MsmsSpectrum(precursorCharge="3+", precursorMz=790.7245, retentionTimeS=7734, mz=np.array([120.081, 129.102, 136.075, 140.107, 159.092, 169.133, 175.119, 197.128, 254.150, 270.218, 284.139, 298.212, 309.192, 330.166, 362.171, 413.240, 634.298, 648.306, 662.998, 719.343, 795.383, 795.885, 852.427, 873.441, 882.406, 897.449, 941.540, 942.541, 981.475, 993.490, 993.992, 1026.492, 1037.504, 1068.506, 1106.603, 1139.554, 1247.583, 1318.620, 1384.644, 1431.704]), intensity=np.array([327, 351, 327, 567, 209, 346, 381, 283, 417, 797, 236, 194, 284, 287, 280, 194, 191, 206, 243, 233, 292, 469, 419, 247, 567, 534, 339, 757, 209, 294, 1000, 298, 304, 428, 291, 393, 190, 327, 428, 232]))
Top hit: VGPMPWLGPQTDESIKGLC[Carbamidomethyl]ER, probability 0.90
Chemical formula: C103H164N28O32S2 | Monoisotopic mass: 2369.1508 Da | Mass error: +0.4 ppm | Share of listed intensity explained: 22% | Backbone bonds with an ion: 6 of 20 | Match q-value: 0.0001 | Protein match: Ferrochelatase, mitochondrial (FECH, P22830) | Protein positions: 305-325 | Residues the ladder does not order: V1-P3, P5-L7, G8-K16, L18-E20
What each peak is: 175.119 [y1+]; 634.298 [y5+]; 795.383 [y14++]; 993.490 [y17++]; 254.150 [b3+]; 897.449 [b17++]; 129.102 [a2+]; 159.092 [Imm-W]; 795.885 [y14++ iso1]

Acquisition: Species listed for the study: Escherichia coli and Homo sapiens. Proteolysis was carried out with trypsin. Setup: Orbitrap Eclipse, HCD.